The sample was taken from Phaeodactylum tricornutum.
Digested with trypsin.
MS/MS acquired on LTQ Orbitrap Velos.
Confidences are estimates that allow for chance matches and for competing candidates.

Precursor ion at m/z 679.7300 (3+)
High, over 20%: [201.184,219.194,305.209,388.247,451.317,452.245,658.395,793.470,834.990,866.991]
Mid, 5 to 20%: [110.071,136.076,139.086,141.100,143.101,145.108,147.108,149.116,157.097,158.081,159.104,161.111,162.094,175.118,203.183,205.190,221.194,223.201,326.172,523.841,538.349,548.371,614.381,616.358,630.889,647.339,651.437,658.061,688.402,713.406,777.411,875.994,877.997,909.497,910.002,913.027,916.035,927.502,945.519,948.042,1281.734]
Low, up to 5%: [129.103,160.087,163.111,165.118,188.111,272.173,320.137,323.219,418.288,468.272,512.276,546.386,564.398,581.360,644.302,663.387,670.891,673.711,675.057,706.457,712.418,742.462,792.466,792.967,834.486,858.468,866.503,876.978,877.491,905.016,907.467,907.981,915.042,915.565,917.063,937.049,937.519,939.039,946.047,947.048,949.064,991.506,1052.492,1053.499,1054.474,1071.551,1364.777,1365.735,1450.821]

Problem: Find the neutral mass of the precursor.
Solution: Computed: 2036.168 Da. Method: (m/z − 1.00728) × 3.

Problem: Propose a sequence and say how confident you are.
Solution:
1. [+304.2054]-M[+15.9949]PLDVDK[+304.2054]YK[+304.2054] (prob. 0.99)

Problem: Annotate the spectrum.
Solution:
* 136.076 = imm. Y
* 305.209 = whole tag
* 451.317 = y1
* 452.245 = b1
* 523.841 = y3(2+)
* 581.360 = y4(2+)
* 614.381 = y2
* 630.889 = y5(2+)
* 658.395 = precursor-64(3+)
* 688.402 = y6(2+)
* 712.418 = b7(2+)
* 777.411 = b4
* 793.470 = y8(2+)
* 858.468 = b5-18
* 927.502 = b6-64
* 991.506 = b6

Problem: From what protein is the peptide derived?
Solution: cysteine desulfurase (PTTT1_LOCUS46423, A0A8J9X822), residues 179 to 187.

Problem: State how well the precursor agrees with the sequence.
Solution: Referenced to the computed m/z of 679.7321, the error is -3.1 ppm.

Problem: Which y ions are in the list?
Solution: y1, y2, y3, y4, y5, y6 and y8.